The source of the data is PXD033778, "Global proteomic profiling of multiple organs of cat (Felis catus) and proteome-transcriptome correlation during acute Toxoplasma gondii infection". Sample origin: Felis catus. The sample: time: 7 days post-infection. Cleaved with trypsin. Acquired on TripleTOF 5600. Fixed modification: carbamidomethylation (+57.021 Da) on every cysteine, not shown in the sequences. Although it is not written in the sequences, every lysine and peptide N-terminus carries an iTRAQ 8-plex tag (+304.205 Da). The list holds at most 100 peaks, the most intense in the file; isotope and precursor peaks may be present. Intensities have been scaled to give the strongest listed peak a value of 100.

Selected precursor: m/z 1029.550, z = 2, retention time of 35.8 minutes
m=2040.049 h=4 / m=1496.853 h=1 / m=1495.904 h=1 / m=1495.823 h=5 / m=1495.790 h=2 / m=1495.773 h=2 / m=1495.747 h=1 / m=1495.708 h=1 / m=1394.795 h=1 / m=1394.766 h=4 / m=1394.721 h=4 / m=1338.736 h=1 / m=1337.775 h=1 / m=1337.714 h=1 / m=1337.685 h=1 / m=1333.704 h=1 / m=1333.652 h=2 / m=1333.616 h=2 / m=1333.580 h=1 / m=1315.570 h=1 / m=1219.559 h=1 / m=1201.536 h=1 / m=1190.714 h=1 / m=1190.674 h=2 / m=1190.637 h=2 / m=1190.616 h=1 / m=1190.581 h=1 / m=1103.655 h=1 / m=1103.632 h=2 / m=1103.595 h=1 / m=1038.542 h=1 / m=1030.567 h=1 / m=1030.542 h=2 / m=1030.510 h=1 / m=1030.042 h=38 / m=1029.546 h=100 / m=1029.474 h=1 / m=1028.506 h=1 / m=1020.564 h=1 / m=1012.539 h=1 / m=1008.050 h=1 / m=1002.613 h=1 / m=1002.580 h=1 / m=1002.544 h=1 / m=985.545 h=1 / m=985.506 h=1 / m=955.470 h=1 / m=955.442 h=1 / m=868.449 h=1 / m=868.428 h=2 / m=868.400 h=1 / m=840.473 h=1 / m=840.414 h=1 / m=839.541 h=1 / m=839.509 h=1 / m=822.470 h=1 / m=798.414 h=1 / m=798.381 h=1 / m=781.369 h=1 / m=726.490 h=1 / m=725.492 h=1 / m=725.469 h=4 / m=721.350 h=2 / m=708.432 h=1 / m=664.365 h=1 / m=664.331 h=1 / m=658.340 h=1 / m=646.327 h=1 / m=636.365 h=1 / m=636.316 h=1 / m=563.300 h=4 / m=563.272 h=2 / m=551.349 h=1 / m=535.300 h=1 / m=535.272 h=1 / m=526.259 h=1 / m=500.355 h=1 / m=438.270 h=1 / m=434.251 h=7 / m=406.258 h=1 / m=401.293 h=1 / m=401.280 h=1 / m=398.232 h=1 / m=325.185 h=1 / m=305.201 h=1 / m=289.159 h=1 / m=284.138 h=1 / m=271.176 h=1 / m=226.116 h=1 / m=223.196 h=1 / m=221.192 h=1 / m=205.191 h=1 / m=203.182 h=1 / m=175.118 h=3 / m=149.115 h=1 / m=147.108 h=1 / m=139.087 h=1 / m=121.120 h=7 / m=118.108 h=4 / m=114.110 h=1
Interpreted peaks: {"114.110": "tag reporter", "118.108": "tag reporter", "121.120": "tag reporter", "175.118": "y1", "271.176": "y2-17", "325.185": "internal PQV", "401.293": "y3", "406.258": "a1", "434.251": "b1", "438.270": "internal PQVI", "500.355": "y4", "535.300": "a2", "563.300": "b2", "646.327": "b3-18", "708.432": "y6-17", "725.469": "y6", "822.470": "y7-17", "839.509": "y7", "868.428": "b5", "955.470": "b6", "985.545": "y8-17", "1002.580": "y8", "1029.546": "prec^2", "1030.042": "prec^2 13C", "1030.542": "prec^2 13C2", "1103.632": "y9", "1190.637": "y10", "1219.559": "b8", "1333.616": "b9", "1337.714": "y11", "1394.721": "y12", "1495.790": "y13"}
Sequence: EETGFSTYNPQVIIR, probability 99%
PTMs: only the fixed ones
Calculated monoisotopic mass: 2057.0736 Da
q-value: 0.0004
Taxon: Felis catus
Order taken from the database: P10-Q11